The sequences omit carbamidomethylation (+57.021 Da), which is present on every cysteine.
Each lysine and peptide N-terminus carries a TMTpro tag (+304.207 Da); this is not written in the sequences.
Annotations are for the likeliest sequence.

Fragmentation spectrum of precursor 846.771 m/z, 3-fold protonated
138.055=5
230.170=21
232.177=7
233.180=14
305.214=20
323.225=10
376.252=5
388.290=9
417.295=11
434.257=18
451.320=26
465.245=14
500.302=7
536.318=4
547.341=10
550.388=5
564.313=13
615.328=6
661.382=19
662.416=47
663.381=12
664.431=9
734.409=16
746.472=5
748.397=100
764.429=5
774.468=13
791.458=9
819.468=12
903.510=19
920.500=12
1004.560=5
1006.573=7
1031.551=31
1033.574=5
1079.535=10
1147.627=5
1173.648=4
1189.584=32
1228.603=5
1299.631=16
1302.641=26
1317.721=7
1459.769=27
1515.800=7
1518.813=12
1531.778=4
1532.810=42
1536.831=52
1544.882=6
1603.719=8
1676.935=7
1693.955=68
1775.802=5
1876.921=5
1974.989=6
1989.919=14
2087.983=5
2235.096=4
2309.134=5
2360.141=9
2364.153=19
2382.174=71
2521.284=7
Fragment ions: 451.32 y1 +K, 550.39 y2 +V, 664.43 y3 +N, 1173.65 y8, 1459.77 y11 +GTQ, 1974.99 y16, 465.25 b1 +C, 564.31 b2 +V, 663.38 b3 +V, 764.43 b4 +T, 1079.54 b7 +AED, 1603.72 b12, 1775.80 b14 +AT, 2087.98 b17 +VNV, 746.47 y4-NH3, 536.32 a2, 305.21 cleaved tag
Rank 1: CVVTAEDGTQSEATVNVK, carrying a sodium ion in place of a proton (+21.982 Da) at an undetermined site - 90%
Species: Rattus norvegicus

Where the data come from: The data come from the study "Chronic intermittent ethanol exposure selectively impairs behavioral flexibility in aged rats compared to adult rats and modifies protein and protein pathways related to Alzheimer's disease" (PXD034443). organism=Rattus norvegicus. Recorded for this sample: material: hippocampus; time: aged (70 weeks old at start); tmt mix: ethanol gavage and water gavage rats; fraction: 18. Cleaved with trypsin. Source instrument: Q Exactive HF.